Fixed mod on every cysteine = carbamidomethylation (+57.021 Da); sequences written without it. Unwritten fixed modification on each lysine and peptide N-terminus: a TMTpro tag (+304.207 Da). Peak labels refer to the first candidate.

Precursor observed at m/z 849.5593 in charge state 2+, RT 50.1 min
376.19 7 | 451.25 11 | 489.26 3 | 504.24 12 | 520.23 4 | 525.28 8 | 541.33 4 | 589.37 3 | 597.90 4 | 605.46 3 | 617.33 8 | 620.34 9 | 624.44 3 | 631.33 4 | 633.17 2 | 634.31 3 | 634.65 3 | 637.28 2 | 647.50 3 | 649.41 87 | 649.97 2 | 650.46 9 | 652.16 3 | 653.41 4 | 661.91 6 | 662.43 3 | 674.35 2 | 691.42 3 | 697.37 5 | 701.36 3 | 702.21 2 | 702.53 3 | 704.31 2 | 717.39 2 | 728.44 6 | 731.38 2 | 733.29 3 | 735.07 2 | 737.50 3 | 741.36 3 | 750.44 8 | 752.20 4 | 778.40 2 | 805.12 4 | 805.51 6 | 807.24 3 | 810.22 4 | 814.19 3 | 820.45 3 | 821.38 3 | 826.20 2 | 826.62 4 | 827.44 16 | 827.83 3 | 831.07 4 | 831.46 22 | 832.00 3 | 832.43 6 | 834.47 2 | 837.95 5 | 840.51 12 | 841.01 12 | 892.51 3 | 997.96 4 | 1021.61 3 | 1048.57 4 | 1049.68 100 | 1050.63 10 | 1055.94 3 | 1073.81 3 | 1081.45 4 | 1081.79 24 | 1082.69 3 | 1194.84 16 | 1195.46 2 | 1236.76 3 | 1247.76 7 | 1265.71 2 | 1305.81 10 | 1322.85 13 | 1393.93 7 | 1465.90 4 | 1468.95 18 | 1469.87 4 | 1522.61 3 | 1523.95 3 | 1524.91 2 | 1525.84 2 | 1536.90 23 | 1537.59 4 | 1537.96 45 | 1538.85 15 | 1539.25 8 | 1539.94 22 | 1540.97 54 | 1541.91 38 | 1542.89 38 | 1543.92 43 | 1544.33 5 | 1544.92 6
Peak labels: y1 +K (451.25) | y3 +PT (649.41) | y4 +K (1081.79) | y5 +L (1194.84) | y5 2+ (597.90) | y6 +Q (1322.85) | b1 +A (376.19) | b2 +Q (504.24) | b3 +L (617.33) | b4 +K (1049.68) | b4 2+ (525.28) | b6 +PT (1247.76) | y6-NH3 (1305.81) | a3 (589.37) | p-H2O 2+ (840.51) | b4 iso1 (1050.63) | y4 iso1 (1082.69)
Best match: AQLKPTK
Confidence: confident, 99%
Mods: only the fixed ones
Molecular formula: C59[13C]21H139N13[15N]6O19
Calculated monoisotopic mass: 1697.1021 Da
Precursor error: +1.1 ppm
Matched intensity: 36%
Residues whose order the peaks leave open: P5-T6

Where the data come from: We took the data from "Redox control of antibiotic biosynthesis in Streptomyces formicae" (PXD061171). Taxon: Streptomyces formicae. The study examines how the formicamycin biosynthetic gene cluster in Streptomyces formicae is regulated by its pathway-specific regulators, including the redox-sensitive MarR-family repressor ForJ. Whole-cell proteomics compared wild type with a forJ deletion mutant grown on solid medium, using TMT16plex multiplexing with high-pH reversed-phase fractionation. Recorded for this sample: material: whole-cell biomass; medium: SFM agar; time: 5 days growth. Proteolysis was carried out with trypsin. For these measurements the instrument was Orbitrap Eclipse and fragmentation was done by CID. Fragment m/z values are accurate only to about 0.5.